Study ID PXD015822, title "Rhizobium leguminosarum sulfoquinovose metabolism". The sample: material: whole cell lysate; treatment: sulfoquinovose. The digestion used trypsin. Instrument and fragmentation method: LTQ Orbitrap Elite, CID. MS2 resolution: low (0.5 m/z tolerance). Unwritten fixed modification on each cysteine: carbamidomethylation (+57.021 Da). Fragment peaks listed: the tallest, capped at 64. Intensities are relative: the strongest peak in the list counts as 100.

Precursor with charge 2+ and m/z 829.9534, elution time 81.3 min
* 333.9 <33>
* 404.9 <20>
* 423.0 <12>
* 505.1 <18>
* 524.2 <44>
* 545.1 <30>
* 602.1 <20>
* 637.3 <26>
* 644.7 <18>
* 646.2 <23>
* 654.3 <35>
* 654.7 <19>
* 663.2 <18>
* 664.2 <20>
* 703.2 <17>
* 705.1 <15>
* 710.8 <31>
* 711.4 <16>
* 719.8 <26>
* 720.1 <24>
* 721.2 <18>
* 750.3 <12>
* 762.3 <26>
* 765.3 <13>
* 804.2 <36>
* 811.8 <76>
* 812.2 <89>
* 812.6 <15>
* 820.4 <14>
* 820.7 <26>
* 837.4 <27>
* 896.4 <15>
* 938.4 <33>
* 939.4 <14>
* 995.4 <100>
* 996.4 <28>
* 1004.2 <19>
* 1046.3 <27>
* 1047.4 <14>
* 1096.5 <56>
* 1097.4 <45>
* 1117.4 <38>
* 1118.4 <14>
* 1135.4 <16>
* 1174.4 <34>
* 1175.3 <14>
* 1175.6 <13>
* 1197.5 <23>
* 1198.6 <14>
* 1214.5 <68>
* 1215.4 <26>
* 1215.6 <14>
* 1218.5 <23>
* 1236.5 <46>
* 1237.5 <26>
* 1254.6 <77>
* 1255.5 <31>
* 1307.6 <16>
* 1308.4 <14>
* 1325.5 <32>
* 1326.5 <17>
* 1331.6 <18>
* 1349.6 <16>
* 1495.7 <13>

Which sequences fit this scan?
1. GYLAGTTGTSILTLYK | 0.99

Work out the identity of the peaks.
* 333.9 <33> b3
* 404.9 <20> none
* 423.0 <12> y3
* 505.1 <18> none
* 524.2 <44> y4
* 545.1 <30> b6-H2O
* 602.1 <20> none
* 637.3 <26> y5
* 644.7 <18> none
* 646.2 <23> b7-H2O
* 654.3 <35> none
* 654.7 <19> none
* 663.2 <18> y13++
* 664.2 <20> b7
* 703.2 <17> b8-H2O
* 705.1 <15> none
* 710.8 <31> none
* 711.4 <16> none
* 719.8 <26> y14++
* 720.1 <24> none
* 721.2 <18> b8
* 750.3 <12> y6
* 762.3 <26> none
* 765.3 <13> none
* 804.2 <36> b9-H2O
* 811.8 <76> none
* 812.2 <89> none
* 812.6 <15> none
* 820.4 <14> none
* 820.7 <26> parent-H2O++
* 837.4 <27> y7
* 896.4 <15> none
* 938.4 <33> y8
* 939.4 <14> y8 iso1
* 995.4 <100> y9
* 996.4 <28> y9 iso1
* 1004.2 <19> none
* 1046.3 <27> none
* 1047.4 <14> none
* 1096.5 <56> y10
* 1097.4 <45> y10 iso1
* 1117.4 <38> b12-H2O
* 1118.4 <14> b12-H2O iso1
* 1135.4 <16> b12
* 1174.4 <34> none
* 1175.3 <14> none
* 1175.6 <13> none
* 1197.5 <23> y11
* 1198.6 <14> y11 iso1
* 1214.5 <68> none
* 1215.4 <26> none
* 1215.6 <14> none
* 1218.5 <23> b13-H2O
* 1236.5 <46> b13
* 1237.5 <26> b13 iso1
* 1254.6 <77> y12
* 1255.5 <31> y12 iso1
* 1307.6 <16> y13-H2O
* 1308.4 <14> y13-H2O iso1
* 1325.5 <32> y13
* 1326.5 <17> y13 iso1
* 1331.6 <18> b14-H2O
* 1349.6 <16> b14
* 1495.7 <13> none

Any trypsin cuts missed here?
No missed cleavages.